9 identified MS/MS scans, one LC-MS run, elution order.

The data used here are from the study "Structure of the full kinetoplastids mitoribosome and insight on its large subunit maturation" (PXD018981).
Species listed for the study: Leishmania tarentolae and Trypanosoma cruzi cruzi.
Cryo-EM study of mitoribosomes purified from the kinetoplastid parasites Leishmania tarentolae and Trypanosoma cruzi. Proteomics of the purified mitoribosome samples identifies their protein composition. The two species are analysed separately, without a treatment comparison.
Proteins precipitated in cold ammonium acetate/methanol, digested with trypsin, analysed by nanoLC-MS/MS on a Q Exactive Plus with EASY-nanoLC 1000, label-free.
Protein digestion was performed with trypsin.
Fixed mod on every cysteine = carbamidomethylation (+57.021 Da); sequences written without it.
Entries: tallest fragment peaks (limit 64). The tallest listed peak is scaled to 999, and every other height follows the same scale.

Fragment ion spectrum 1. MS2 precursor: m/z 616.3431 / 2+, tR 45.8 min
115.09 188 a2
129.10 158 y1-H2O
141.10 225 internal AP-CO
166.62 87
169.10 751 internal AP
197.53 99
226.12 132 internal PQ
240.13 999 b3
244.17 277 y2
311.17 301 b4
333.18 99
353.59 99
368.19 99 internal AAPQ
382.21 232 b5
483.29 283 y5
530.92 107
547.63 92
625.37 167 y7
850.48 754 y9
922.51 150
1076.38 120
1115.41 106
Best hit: AAPAAPQAAPAAPK
Match probability: 0.85
Could also be: APAAAPQAAPAAPK, probability 0.05
Precursor error: -0.3 ppm
Matched intensity: 83%
Organism: Leishmania tarentolae
Observed mass: 1230.672 Da
Residues whose order the peaks leave open: A1-P3, P6-Q7, P10-A12, P13-K14

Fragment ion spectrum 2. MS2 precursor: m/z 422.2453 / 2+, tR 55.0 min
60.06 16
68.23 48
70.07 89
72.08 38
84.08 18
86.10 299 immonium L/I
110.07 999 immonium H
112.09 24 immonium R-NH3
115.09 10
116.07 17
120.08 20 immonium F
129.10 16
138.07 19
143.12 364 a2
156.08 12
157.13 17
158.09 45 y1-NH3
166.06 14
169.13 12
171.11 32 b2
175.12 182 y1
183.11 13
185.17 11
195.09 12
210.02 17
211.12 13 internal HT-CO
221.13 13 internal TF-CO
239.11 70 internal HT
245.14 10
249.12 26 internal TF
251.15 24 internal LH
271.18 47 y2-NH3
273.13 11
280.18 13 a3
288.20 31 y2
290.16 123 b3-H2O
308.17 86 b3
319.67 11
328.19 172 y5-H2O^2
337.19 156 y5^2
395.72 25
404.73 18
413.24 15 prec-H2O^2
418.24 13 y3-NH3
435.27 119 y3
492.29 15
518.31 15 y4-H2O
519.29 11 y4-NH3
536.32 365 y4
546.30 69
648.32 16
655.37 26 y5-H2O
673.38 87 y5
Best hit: GLHTFIR
Match probability: 0.99
Precursor error: -0.3 ppm
Matched intensity: 86%
Observed mass: 842.476 Da
Residues whose order the peaks leave open: G1-L2

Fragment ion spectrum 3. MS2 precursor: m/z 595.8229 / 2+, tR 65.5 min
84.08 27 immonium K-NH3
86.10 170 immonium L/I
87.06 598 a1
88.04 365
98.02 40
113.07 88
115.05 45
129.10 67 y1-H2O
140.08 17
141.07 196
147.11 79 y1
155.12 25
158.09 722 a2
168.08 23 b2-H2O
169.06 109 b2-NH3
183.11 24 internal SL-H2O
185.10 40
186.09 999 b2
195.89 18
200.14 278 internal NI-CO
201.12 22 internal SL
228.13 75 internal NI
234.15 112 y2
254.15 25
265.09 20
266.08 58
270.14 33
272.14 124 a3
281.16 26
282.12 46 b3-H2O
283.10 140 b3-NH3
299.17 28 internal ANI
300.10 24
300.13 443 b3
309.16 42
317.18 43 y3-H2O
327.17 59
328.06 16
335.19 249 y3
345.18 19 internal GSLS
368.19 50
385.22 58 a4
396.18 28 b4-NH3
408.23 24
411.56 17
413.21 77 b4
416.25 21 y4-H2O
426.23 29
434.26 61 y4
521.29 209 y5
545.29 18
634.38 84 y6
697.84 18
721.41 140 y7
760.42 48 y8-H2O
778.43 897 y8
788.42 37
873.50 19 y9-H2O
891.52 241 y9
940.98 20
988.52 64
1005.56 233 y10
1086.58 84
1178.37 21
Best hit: NANIGSLSVTSK
Match probability: 0.99
Precursor error: +0.8 ppm
Matched intensity: 81%
Organism: Leishmania tarentolae
Observed mass: 1189.631 Da
Residues whose order the peaks leave open: N1-A2

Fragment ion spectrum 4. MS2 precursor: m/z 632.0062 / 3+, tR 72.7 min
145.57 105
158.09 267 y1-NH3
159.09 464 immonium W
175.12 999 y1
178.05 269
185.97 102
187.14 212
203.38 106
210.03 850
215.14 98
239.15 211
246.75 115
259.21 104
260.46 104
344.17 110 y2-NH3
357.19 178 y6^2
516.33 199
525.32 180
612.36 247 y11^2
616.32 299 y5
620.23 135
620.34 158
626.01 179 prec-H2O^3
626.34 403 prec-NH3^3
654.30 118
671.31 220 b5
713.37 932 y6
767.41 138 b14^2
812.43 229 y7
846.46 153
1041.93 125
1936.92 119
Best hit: QQREEGVVRVPPASWR
Match probability: 0.90
Precursor error: -0.1 ppm
Matched intensity: 57%
Organism: Leishmania tarentolae
Observed mass: 1892.997 Da
Residues whose order the peaks leave open: Q1-E5, G6-R9, P12-S14

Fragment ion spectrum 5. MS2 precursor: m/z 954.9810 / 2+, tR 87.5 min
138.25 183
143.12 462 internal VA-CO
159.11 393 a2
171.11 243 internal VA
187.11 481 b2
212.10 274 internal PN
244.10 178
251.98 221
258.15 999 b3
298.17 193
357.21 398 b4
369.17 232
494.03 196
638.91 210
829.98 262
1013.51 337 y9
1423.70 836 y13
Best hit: SVAVEPNQATTTYDLTAK
Match probability: 0.90
Precursor error: -0.1 ppm
Matched intensity: 73%
Observed mass: 1907.947 Da
Residues whose order the peaks leave open: S1-V2, P6-A9, T10-K18

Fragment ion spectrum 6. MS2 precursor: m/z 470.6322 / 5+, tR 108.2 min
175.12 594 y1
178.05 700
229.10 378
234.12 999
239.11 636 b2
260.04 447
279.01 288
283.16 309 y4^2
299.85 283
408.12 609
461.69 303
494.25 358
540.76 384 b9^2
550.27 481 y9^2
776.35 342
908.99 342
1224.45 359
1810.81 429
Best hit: HTNDERLVDAVNFASDAYRR
Match probability: 0.90
Precursor error: -0.5 ppm
Matched intensity: 29%
Organism: Leishmania tarentolae
Observed mass: 2348.125 Da
Residues whose order the peaks leave open: H1-T2, N3-D9, A10-V11, N12-D16, A17-R19

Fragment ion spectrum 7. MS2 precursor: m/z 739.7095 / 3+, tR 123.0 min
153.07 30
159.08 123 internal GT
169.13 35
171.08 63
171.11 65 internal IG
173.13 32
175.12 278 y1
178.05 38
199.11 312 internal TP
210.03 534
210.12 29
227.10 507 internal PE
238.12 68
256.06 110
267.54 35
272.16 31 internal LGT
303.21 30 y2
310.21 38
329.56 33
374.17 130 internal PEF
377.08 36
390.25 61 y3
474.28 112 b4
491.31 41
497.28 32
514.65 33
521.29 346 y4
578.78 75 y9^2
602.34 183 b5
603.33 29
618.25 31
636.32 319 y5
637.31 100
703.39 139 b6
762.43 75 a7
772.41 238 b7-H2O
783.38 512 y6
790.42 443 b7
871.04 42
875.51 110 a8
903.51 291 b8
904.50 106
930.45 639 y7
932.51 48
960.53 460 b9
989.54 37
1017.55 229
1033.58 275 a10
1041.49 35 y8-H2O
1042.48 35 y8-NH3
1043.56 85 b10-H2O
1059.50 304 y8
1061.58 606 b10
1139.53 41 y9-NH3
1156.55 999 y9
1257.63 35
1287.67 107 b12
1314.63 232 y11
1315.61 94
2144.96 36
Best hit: RIGFQTSLGTPEFFDMSKR
Match probability: 0.99
Precursor error: +0.8 ppm
Matched intensity: 81%
Organism: Leishmania tarentolae
Observed mass: 2216.107 Da
Residues whose order the peaks leave open: R1-F4

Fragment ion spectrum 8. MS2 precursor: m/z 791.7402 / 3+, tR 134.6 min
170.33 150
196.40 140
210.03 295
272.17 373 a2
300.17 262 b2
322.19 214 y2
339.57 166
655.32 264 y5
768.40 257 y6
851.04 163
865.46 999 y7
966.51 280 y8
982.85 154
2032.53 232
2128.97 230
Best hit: IWNPPEHSTFVVTPIGFEFR
Match probability: 0.90
Precursor error: +1.4 ppm
Matched intensity: 63%
Organism: Leishmania tarentolae
Observed mass: 2372.199 Da
Residues whose order the peaks leave open: I1-W2, N3-V12, G16-E18, F19-R20

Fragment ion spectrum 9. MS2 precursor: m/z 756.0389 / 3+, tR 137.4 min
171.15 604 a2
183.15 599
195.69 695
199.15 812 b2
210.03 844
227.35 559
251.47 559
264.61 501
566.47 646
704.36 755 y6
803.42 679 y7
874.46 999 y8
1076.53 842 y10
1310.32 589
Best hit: VVNDYGQDVSLAMAVEEVATR
Match probability: 0.90
Precursor error: +0.1 ppm
Matched intensity: 48%
Organism: Leishmania tarentolae
Observed mass: 2265.095 Da
Residues whose order the peaks leave open: N3-L11, A12-M13, E16-R21